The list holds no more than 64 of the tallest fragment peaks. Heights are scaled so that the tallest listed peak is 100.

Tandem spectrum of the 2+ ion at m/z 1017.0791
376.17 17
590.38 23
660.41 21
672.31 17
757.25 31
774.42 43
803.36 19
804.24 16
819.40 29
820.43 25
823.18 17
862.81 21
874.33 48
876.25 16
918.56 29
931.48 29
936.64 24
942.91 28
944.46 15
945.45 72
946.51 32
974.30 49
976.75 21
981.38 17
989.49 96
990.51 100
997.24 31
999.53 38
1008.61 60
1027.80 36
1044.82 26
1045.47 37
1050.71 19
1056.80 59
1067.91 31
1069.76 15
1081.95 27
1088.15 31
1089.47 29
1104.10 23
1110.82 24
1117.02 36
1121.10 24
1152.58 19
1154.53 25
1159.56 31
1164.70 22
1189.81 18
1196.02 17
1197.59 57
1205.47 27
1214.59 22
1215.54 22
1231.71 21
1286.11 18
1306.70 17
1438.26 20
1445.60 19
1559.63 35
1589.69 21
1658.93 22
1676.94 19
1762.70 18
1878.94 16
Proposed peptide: [+229.1629]-QSLNMAAVGITENVK[+229.1629] - confident, 99%
PTMs: a TMT 6/10/11-plex tag on the N-terminus and a TMT 6/10/11-plex tag on K15; Formula: C82[13C]8H155N21[15N]2O27S; Calculated mass: 2032.1393 Da; Bond coverage: 7 of 14; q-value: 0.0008; Protein match: Guanine nucleotide exchange factor DBS (MCF2L, O15068); Location: 892-906; Order not shown by the fragments: Q1-N4, G9-I10, T11-V14
Fragment annotation:
376.17 17 y1
590.38 23 none
660.41 21 none
672.31 17 b4
757.25 31 none
774.42 43 none
803.36 19 b5
804.24 16 none
819.40 29 y5
820.43 25 none
823.18 17 none
862.81 21 none
874.33 48 b6
876.25 16 none
918.56 29 none
931.48 29 none
936.64 24 none
942.91 28 none
944.46 15 none
945.45 72 b7
946.51 32 b7+i
974.30 49 none
976.75 21 none
981.38 17 none
989.49 96 y7
990.51 100 none
997.24 31 none
999.53 38 none
1008.61 60 none
1027.80 36 none
1044.82 26 none
1045.47 37 none
1050.71 19 none
1056.80 59 none
1067.91 31 none
1069.76 15 none
1081.95 27 none
1088.15 31 none
1089.47 29 none
1104.10 23 none
1110.82 24 none
1117.02 36 none
1121.10 24 none
1152.58 19 none
1154.53 25 none
1159.56 31 y9
1164.70 22 none
1189.81 18 none
1196.02 17 none
1197.59 57 b10-NH3
1205.47 27 none
1214.59 22 b10
1215.54 22 none
1231.71 21 none
1286.11 18 none
1306.70 17 none
1438.26 20 none
1445.60 19 none
1559.63 35 none
1589.69 21 none
1658.93 22 none
1676.94 19 none
1762.70 18 none
1878.94 16 none

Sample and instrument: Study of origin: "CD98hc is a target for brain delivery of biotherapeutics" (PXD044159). Organism: Homo sapiens. Protein digestion was performed with trypsin. Instrument: Orbitrap Fusion, CID. MS2 resolution: low (0.5 m/z tolerance).